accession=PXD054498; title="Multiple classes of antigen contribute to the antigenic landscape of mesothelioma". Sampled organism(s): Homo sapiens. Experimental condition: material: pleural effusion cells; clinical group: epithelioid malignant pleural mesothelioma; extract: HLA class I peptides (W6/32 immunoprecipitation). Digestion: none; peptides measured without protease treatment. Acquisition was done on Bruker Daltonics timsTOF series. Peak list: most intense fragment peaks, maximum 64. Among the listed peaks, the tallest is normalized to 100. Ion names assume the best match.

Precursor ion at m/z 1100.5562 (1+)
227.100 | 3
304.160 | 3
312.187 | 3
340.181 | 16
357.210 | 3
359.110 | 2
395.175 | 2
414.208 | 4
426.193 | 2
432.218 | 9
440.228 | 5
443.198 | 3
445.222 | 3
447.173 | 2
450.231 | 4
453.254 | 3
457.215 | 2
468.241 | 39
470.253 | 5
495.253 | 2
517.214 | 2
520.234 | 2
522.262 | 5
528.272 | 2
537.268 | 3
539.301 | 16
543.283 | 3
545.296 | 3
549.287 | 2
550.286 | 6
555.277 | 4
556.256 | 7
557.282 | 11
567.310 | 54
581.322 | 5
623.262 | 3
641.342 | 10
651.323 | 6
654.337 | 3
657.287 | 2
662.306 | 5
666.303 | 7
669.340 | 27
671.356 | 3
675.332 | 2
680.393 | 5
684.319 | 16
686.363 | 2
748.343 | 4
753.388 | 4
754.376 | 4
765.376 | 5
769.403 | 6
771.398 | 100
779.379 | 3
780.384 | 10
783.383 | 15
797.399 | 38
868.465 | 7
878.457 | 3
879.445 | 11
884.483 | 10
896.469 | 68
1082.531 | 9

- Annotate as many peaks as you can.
  227.100 [PE internal]; 304.160 [y2+]; 340.181 [EIP internal]; 414.208 [y3-H2O+]; 432.218 [y3+]; 468.241 [PELQ internal]; 470.253 [ELQV internal]; 528.272 [y4-NH3+]; 545.296 [y4+]; 556.256 [b5+]; 567.310 [PELQV internal]; 641.342 [a6+]; 651.323 [b6-H2O+]; 669.340 [b6+]; 753.388 [y6-H2O+]; 754.376 [y6-NH3+]; 769.403 [a7+]; 771.398 [y6+]; 779.379 [b7-H2O+]; 780.384 [b7-NH3+]; 797.399 [b7+]; 868.465 [a8+]; 878.457 [b8-H2O+]; 879.445 [b8-NH3+]; 884.483 [y7+]; 896.469 [b8+]; 1082.531 [prec-H2O+]

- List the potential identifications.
  SEIPELQVW
Match confidence: 0.99
Alternatives: none